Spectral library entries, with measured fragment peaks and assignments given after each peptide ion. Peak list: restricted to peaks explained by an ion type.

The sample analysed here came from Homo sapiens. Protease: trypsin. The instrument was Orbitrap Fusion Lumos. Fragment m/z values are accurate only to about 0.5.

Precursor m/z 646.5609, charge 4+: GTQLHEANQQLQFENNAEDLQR
158.97 259 b2
175.04 999 y1
286.02 262 y2-NH3
287.03 344 b3
303.16 283 y2
416.20 739 y3
417.19 260 y3+i
509.20 310 a5
531.11 790 y4
660.11 697 y5
661.15 292 y5+i
731.23 457 y6
867.20 484 y14(2+)
ID confidence: 99%